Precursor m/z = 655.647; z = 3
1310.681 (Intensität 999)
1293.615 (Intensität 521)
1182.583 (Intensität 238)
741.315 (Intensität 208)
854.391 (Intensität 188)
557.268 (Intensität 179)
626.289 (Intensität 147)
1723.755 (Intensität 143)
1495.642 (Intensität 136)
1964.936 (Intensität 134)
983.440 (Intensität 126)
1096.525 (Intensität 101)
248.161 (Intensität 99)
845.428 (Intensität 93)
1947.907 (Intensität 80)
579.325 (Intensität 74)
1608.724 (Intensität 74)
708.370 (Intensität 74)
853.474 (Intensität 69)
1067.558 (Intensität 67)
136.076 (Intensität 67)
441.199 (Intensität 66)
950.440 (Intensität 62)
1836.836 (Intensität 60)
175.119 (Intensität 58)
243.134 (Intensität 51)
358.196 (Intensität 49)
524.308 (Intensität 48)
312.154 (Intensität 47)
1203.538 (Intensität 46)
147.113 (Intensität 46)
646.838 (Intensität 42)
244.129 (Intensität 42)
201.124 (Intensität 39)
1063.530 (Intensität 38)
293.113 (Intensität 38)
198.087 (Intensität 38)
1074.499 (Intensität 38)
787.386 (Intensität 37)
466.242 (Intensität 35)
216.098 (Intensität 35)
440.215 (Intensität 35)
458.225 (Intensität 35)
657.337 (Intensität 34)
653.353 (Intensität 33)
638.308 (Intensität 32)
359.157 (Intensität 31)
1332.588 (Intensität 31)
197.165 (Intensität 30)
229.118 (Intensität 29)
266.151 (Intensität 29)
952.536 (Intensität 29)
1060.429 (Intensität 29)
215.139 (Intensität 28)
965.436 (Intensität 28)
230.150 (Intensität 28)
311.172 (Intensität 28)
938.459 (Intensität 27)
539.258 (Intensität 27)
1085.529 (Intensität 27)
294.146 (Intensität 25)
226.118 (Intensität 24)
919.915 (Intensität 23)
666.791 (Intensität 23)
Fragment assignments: 136.08 = imm. Y, 175.12 = y1, 466.24 = y3, 579.33 = y4, 666.79 = y10^2, 708.37 = y5, 845.43 = y6, 1074.50 = y8, 1203.54 = y9, 1332.59 = y10, 1495.64 = y11, 1608.72 = y12, 1723.76 = y13, 1836.84 = y14, 1964.94 = precursor
Match: KLDIYEENDHELYQR
Reliability: secure, 99%
Other candidates: n/a
Modifications: none
Formula: C86H129N23O30
Share of listed intensity explained: 20%
Bond coverage: 12 of 14
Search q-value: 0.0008
Neutral mass: 1963.919 Da
Order not shown by the fragments: N8-D9, Y13-Q14

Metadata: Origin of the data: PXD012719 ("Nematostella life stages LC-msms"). The biological material was derived from Nematostella vectensis. Cleavage enzyme: trypsin. Source instrument: Q Exactive. The peak lists were processed by MaxQuant, which moves fragments of known charge to their 1+ m/z.